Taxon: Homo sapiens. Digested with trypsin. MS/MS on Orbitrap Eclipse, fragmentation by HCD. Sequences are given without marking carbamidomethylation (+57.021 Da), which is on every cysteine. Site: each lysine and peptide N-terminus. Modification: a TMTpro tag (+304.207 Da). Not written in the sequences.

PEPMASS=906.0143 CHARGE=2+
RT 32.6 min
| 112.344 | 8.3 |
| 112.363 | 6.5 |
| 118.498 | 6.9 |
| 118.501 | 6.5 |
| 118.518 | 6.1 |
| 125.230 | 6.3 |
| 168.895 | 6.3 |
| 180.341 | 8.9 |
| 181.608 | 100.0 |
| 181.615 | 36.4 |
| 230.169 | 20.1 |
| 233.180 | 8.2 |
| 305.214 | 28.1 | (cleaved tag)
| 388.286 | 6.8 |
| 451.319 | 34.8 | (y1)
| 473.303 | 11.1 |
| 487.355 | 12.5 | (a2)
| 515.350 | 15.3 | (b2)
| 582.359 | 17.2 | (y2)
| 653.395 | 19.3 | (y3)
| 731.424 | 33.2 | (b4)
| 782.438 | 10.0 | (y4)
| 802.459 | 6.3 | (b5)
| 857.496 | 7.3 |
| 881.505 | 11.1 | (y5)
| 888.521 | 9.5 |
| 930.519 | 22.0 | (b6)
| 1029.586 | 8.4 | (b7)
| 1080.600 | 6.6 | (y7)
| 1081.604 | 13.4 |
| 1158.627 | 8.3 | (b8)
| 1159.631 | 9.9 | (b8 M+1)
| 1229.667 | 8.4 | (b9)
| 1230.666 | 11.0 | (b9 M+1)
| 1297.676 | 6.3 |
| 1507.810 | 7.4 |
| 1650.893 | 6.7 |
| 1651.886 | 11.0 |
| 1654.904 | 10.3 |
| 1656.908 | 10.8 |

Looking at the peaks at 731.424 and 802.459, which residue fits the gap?
A difference of 71.035 is observed; it matches alanine (A), residue mass 71.037.

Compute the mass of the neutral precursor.
1810.014 Da, where the mass equals 2 times (m/z − 1.00728).

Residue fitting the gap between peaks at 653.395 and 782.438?
Observed difference: 129.043. Matching residue: glutamate (E). Residue mass: 129.043.

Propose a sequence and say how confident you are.
PLTDAQVEAMK
Confidence in the match: very strong, 99%
Other contenders: none

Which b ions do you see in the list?
b2, b4, b5, b6, b7, b8 and b9.

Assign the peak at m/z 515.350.
The ion b2 gives the peak at m/z 515.350; it corresponds to the first 2 residues (PL), charge 1+.